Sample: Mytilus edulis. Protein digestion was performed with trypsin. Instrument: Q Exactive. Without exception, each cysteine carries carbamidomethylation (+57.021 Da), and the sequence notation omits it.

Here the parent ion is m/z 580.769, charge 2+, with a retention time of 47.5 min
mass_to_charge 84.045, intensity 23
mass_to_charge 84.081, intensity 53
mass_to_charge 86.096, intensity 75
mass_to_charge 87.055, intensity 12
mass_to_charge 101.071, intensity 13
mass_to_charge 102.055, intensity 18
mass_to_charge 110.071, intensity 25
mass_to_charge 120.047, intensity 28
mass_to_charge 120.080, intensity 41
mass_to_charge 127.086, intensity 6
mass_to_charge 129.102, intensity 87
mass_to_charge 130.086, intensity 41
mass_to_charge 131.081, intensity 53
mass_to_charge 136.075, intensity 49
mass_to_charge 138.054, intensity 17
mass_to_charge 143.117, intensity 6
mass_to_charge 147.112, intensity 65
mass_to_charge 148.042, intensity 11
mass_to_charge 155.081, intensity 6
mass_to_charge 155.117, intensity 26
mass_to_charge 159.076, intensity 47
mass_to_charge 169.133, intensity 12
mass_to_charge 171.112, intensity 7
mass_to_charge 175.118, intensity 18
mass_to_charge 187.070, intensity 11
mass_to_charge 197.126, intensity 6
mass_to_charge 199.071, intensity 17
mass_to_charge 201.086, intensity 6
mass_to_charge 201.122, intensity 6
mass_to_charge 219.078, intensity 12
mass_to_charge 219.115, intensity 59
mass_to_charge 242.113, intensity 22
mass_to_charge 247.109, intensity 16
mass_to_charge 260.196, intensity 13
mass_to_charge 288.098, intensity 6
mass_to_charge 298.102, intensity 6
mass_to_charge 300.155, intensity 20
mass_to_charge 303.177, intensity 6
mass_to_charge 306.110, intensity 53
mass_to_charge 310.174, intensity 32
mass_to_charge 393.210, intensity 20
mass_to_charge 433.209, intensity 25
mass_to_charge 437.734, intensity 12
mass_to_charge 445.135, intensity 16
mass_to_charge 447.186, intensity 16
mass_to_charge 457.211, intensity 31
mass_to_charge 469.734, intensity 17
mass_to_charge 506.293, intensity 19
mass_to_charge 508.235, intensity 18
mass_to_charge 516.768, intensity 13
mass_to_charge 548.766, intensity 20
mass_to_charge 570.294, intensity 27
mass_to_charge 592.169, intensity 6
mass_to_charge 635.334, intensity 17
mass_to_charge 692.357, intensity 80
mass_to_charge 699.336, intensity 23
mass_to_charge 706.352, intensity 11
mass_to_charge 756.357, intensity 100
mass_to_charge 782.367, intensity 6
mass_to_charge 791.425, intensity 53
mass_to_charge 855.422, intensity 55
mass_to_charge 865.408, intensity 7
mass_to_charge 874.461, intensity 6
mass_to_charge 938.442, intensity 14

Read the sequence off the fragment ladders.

The neutral mass is 1159.523 Da for the 2+ precursor at m/z 580.769.

The y series is read from the C-terminus and starts from water plus a proton (19.018):
y1 147.112: +128.094 = K
y2 310.174: +163.062 = Y
y3 457.211: +147.037 = M(+15.99)
y4 570.294: +113.083 = L/I
y5 699.336: +129.042 = E
y6 756.357: +57.021 = G
y7 855.422: +99.065 = V
Step from the last y ion to MH+: 305.11 = a stretch that the mass alone does not identify

b series, read from the N-terminus, starting from a proton (1.007):
b2 159.076: +158.069 = maybe A + S, or G + T; order not shown
b3 306.110: +147.034 = M(+15.99)

Partial sequence: [158.069]M[+15.9949]VGELM[+15.9949]YK. L = Leu or Ile.

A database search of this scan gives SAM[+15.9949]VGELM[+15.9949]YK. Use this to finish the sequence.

SA weighs 158.069, for the gap of 158.069.
Total: 1159.525 Da calculated, 1159.523 Da from the precursor.

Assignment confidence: secure
Explained peaks:
* 84.045 = imm. E-H2O
* 84.081 = imm. K-NH3
* 86.096 = imm. L/I
* 102.055 = imm. E
* 129.102 = y_1-H2O
* 130.086 = y_1-NH3
* 131.081 = a_2
* 136.075 = imm. Y
* 147.112 = y_1
* 159.076 = b_2
* 187.070 = int GE
* 219.078 = int AM[+15.9949]
* 219.115 = int M[+15.9949]V-CO
* 242.113 = b_3-CH4SO
* 247.109 = int M[+15.9949]V
* 288.098 = b_3-H2O
* 300.155 = int GEL
* 306.110 = b_3
* 310.174 = y_2
* 393.210 = y_3-CH4SO
* 447.186 = int GELM[+15.9949]
* 457.211 = y_3
* 506.293 = y_4-CH4SO
* 548.766 = prec-CH4SO^2+
* 570.294 = y_4
* 635.334 = y_5-CH4SO
* 692.357 = y_6-CH4SO
* 699.336 = y_5
* 756.357 = y_6
* 791.425 = y_7-CH4SO
* 855.422 = y_7